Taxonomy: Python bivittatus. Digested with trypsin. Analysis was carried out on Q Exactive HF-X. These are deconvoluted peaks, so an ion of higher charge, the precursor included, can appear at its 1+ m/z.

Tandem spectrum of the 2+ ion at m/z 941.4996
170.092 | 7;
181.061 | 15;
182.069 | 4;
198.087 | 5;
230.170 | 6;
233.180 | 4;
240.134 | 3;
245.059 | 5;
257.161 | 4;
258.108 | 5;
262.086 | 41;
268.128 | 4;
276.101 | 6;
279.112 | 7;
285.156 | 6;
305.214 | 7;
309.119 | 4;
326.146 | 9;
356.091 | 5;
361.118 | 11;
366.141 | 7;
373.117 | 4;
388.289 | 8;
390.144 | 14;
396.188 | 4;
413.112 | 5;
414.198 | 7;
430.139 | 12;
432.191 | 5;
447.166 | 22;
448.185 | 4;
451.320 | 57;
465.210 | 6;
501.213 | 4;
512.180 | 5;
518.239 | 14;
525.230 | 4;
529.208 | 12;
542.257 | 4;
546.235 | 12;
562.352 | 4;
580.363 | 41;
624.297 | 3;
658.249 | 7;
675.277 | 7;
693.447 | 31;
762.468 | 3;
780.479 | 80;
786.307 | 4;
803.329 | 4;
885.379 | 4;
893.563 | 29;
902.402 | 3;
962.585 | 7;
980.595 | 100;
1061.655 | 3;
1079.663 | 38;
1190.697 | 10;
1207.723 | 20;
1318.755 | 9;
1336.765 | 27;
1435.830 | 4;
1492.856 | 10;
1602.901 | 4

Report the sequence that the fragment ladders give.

Neutral precursor mass: 1880.985 Da, from m/z 941.4996 at charge 2+.

From a start of water plus a proton (19.018), the y ions read from the C-terminal end:
y1 451.320: +432.302 = K(+304.21)
y2 580.363: +129.043 = E
y3 693.447: +113.084 = L/I
y4 780.479: +87.032 = S
y5 893.563: +113.084 = L/I
y6 980.595: +87.032 = S
y7 1079.663: +99.068 = V
y8 1207.723: +128.060 = Q
y9 1336.765: +129.042 = E
y10 1435.830: +99.065 = V
y11 1492.856: +57.026 = G
Gap from the last y ion to MH+: 389.14 = a gap, not read here

The b series goes from the N-terminus, and its starting value is a proton (1.007):
b2 262.086: +261.079 = a gap that fits C(+57.02) + T, or M(+15.99) + N (order open)
b3 390.144: +128.058 = Q
b4 447.166: +57.022 = G
b5 546.235: +99.069 = V
b6 675.277: +129.042 = E
b7 803.329: +128.052 = Q
b8 902.402: +99.073 = V

Reading, N- to C-terminus: <261.079>QGVEQVSLSLEK[TMTpro] (unresolved stretches are given as masses). Mass does not tell L from I, so L stands for either.

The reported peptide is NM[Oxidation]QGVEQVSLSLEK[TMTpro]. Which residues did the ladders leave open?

Gap 261.079 -> NM[Oxidation] (261.078)
The peptide's calculated mass is 1880.984 Da.

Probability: 99%
Labelled peaks: 198.087 -> b2-CH4SO, 245.059 -> b2-NH3, 258.108 -> internal-EQ, 262.086 -> b2, 276.101 -> internal-M[Oxidation]Q, 285.156 -> internal-QGV, 305.214 -> tag ion, 326.146 -> b3-CH4SO, 373.117 -> b3-NH3, 390.144 -> b3, 414.198 -> internal-QGVE, 430.139 -> b4-NH3, 432.191 -> internal-M[Oxidation]QGV, 447.166 -> b4, 451.320 -> y1, 518.239 -> a5, 529.208 -> b5-NH3, 546.235 -> b5, 562.352 -> y2-H2O, 580.363 -> y2, 658.249 -> b6-NH3, 675.277 -> b6, 693.447 -> y3, 762.468 -> y4-H2O, 780.479 -> y4, 786.307 -> b7-NH3, 803.329 -> b7, 885.379 -> b8-NH3, 893.563 -> y5, 902.402 -> b8, 962.585 -> y6-H2O, 980.595 -> y6, 1061.655 -> y7-H2O, 1079.663 -> y7, 1190.697 -> y8-NH3, 1207.723 -> y8, 1318.755 -> y9-H2O, 1336.765 -> y9, 1435.830 -> y10, 1492.856 -> y11, 1602.901 -> y12-H2O